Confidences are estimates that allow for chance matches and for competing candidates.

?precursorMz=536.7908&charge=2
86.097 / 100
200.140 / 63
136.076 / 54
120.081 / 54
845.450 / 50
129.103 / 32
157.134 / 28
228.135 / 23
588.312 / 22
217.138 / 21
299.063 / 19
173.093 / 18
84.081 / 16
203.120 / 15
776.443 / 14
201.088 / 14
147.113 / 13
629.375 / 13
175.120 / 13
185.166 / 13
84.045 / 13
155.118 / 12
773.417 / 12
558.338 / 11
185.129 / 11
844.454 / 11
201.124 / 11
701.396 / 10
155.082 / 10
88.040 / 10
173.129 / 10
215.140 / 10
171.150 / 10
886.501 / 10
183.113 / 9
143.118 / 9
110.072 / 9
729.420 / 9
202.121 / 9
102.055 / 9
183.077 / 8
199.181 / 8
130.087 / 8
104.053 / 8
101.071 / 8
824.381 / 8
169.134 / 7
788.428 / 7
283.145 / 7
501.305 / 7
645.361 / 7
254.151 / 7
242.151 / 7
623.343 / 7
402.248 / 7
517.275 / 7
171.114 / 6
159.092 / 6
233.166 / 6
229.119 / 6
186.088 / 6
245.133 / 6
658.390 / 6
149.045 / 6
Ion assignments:
86.097 → L/I immonium
200.140 → a2+
845.450 → y8+
228.135 → b2+
588.312 → y5+
175.120 → y1+
701.396 → y6+
88.040 → D immonium
788.428 → y7+
402.248 → y3+
517.275 → y4+
Best match: NLGSIADLNR (0.99)
Precursor mass error: -0.2 ppm
Share of listed intensity explained: 32%
Cleavages seen: 7 of 9
Precursor neutral mass: 1071.567 Da
Residues the ladder does not order: N1-L2, L8-N9

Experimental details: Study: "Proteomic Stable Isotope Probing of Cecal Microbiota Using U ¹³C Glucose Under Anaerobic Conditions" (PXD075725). The sample: organism: mouse cecal microbiota; treatment: 100% U-13C glucose labelling; medium: deoxygenated M9 medium with 0.3 g/L sodium thioglycolate; setting: anaerobic incubation. Digestion: trypsin. Acquired on Orbitrap Fusion Lumos with HCD.